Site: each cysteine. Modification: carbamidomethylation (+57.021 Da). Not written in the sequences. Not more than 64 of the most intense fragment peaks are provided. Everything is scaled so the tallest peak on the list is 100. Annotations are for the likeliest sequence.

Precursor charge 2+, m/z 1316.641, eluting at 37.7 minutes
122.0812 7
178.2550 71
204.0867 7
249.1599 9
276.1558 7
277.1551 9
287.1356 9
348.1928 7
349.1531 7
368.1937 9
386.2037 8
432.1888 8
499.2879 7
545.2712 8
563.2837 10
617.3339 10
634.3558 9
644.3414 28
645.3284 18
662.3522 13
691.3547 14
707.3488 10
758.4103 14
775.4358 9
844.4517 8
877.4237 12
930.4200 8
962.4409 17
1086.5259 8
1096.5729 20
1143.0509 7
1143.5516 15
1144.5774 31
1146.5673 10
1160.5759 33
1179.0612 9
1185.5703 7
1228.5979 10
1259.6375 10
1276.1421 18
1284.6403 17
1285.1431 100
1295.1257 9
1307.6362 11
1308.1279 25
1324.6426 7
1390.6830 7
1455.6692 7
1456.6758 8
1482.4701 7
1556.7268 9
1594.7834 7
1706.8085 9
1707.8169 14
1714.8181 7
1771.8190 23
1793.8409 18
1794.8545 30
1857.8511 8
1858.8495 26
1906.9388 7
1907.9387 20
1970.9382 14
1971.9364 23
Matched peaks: 276.1558 (y2+), 691.3547 (y5+), 877.4237 (y7+), 1144.5774 (y10+), 1307.6362 (y11+), 1857.8511 (y17+), 1970.9382 (y18+), 1143.0509 (y21++), 277.1551 (b2+), 348.1928 (b3+), 563.2837 (b5+), 662.3522 (b6+), 775.4358 (b7+), 1179.0612 (b22++), 386.2037 (y3-H2O+), 1390.6830 (y12-CH4SO+), 1706.8085 (y16-CH4SO+), 1793.8409 (y17-CH4SO+), 1906.9388 (y18-CH4SO+), 545.2712 (b5-H2O+), 644.3414 (b6-H2O+), 645.3284 (b6-NH3+), 758.4103 (b7-NH3+), 844.4517 (b8-H2O+), 249.1599 (a2+), 634.3558 (a6+), 1284.6403 (prec-CH4SO++), 1308.1279 (prec-NH3++), 287.1356 (internal-ANT), 349.1531 (internal-YAN), 1143.5516 (y21++ isotope), 1707.8169 (y16-CH4SO+ isotope), 1794.8545 (y17-CH4SO+ isotope), 1971.9364 (y18+ isotope)
Proposed peptide: LYANTVLSGGTTM[Oxidation]YPGIADRMQKE, probable
PTMs: oxidation on M13
Chemical formula: C113H182N30O38S2
Calculated mass: 2631.2673 Da
Share of listed intensity explained: 47%
Bonds covered: 10 of 23
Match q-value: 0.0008
Neutral mass: 2631.267 Da
Cleavage: one end was not made by the enzyme
Residues the ladder does not order: L1-Y2, N4-T5, S8-M13, P15-I17, A18-D19, R20-Q22, K23-E24

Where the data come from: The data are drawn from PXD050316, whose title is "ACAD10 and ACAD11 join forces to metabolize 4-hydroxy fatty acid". Origin (species): Homo sapiens. The digest was prepared with Glu-C. Fragmentation: HCD; instrument: Orbitrap Fusion Lumos.